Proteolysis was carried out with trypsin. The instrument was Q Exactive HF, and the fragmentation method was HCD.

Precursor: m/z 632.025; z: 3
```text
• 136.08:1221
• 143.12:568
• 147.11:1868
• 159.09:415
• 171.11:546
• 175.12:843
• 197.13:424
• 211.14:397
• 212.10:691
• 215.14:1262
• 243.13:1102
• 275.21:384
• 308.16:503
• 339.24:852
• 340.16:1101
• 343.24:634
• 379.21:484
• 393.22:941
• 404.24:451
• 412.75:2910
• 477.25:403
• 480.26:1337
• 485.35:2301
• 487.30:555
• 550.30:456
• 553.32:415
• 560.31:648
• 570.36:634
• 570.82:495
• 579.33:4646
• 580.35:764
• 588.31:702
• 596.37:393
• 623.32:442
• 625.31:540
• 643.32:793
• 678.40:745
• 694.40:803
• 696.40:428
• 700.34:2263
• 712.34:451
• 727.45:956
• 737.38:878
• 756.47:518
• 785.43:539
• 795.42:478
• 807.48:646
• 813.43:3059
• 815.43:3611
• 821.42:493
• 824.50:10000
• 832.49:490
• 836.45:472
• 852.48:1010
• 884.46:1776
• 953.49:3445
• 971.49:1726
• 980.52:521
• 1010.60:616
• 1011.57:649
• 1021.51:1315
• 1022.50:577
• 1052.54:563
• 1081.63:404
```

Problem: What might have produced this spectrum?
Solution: AAVHTYGIASVPNQPLKK
Confidence in the match: very high, 99%
Alternative assignments: none

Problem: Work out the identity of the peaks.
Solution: 147.11 [y(1)], 275.21 [y(2)], 485.35 [y(4)], 727.45 [y(6)], 824.50 [y(7)], 412.75 [y(7)^2+], 1010.60 [y(9)], 1081.63 [y(10)], 379.21 [b(4)], 480.26 [b(5)], 643.32 [b(6)], 700.34 [b(7)], 813.43 [b(8)], 884.46 [b(9)], 971.49 [b(10)], 596.37 [y(5)-NH3], 807.48 [y(7)-NH3], 404.24 [y(7)-NH3^2+], 625.31 [b(6)-H2O], 795.42 [b(8)-H2O], 953.49 [b(10)-H2O], 477.25 [b(10)-H2O^2+], 1052.54 [b(11)-H2O], 785.43 [a(8)], 143.12 [internal AV-CO], 171.11 [internal AV], 197.13 [internal VP], 211.14 [internal PL], 212.10 [internal PN], 339.24 [internal PLK], 340.16 [internal PNQ], 550.30 [internal PNQPL], 678.40 [internal PNQPLK], 136.08 [immonium Y]